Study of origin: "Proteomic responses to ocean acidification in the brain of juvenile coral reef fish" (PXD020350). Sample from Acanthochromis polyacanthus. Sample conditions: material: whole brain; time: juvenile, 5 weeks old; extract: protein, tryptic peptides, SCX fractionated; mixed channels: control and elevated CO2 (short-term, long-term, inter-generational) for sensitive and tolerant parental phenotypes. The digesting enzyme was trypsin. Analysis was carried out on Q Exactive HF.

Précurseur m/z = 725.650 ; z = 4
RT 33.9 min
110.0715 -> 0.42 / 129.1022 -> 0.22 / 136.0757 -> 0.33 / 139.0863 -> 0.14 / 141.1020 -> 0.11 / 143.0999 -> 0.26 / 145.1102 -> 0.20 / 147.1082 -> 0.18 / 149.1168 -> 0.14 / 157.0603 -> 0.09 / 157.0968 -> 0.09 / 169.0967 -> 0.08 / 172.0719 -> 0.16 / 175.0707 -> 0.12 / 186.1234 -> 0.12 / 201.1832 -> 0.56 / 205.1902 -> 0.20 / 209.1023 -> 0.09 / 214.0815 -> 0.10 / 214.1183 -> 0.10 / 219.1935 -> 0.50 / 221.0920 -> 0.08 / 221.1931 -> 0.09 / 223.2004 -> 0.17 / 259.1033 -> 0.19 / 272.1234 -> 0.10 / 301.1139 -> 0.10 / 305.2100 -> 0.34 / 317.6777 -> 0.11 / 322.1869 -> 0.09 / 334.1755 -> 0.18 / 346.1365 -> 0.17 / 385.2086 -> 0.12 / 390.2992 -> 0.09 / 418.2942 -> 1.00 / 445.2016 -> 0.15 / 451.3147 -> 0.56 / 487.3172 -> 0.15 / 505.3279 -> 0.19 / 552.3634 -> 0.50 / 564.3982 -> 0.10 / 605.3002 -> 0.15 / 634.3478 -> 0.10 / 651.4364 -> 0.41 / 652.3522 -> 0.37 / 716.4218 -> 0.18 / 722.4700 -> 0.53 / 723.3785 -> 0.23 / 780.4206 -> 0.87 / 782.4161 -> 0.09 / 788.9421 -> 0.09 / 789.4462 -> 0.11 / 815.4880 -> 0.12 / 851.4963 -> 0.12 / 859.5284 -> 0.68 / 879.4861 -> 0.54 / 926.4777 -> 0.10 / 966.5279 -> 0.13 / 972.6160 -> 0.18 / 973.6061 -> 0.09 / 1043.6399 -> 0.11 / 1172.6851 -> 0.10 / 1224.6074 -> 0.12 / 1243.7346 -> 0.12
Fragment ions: {"451.3147": "y1", "552.3634": "y2", "651.4364": "y3", "722.4700": "y4", "859.5284": "y5", "972.6160": "y6", "1043.6399": "y7", "1172.6851": "y8", "1243.7346": "y9", "788.9421": "y12(2+)", "418.2942": "b1", "505.3279": "b2", "652.3522": "b3", "780.4206": "b5", "879.4861": "b6", "966.5279": "b7", "1224.6074": "b10", "487.3172": "b2-H2O", "634.3478": "b3-H2O", "716.4218": "b5-CH4SO", "815.4880": "b6-CH4SO", "390.2992": "a1", "851.4963": "a6", "129.1022": "int GV-CO", "157.0603": "int SS-H2O", "157.0968": "int GV", "172.0719": "int GN", "175.0707": "int SS", "186.1234": "int NV-CO", "209.1023": "int HA", "214.1183": "int NV", "221.0920": "int GY", "259.1033": "int SGN", "272.1234": "int AEA", "322.1869": "int AIH", "334.1755": "int GYL", "346.1365": "int SSGN", "385.2086": "int LAEA", "110.0715": "imm H", "136.0757": "imm Y", "305.2100": "intact tag", "789.4462": "y12(2+) 13C"}
Suggested sequence: [iTRAQ8plex]-ISM[Oxidation]AGVSSGNVGYLAEAIHAVTK[iTRAQ8plex] (confidence 0.99)
Calculated mass: 2898.5735 Da
Explained intensity: 73%
Protein match: Aspartate aminotransferase (A0A3Q1GDW7)
Organism: Acanthochromis polyacanthus
Observed mass: 2898.571 Da
Order not fixed by the main ion series: A4-G5, S8-N10, G12-L14